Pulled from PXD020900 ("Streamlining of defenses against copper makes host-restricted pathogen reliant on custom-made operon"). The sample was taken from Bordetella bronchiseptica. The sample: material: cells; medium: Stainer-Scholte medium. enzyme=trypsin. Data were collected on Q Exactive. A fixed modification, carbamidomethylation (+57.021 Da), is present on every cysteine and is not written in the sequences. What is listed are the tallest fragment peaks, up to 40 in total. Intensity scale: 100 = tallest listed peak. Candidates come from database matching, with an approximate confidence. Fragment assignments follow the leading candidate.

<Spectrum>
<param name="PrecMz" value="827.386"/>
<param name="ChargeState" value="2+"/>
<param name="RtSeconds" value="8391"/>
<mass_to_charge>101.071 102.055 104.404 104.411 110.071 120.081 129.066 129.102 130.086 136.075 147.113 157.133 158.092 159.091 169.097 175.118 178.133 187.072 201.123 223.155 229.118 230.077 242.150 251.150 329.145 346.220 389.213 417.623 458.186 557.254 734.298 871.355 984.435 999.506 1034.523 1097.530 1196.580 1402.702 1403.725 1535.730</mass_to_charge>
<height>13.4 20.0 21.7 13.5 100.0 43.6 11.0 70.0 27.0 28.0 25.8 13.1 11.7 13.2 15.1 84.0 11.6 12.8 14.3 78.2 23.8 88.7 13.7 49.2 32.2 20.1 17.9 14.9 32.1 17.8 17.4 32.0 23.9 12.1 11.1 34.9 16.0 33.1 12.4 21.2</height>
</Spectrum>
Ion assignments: 175.118: y1, 389.213: y3, 734.298: y6, 871.355: y7, 984.435: y8, 1097.530: y9, 1196.580: y10, 230.077: b2, 329.145: b3, 458.186: b4, 557.254: b5, 158.092: y1-NH3, 201.123: int(VE-CO), 223.155: int(LH-CO), 229.118: int(VE), 251.150: int(LH), 102.055: immonium E, 110.071: immonium H
Proposed sequence: DNVEVLLHDDDVDR (99%)
Mods: none; Formula: C68H108N20O28; Backbone bonds with an ion: 9 of 13; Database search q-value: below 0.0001; Observed mass: 1652.757 Da; Order taken from the database: D1-N2, V12-D13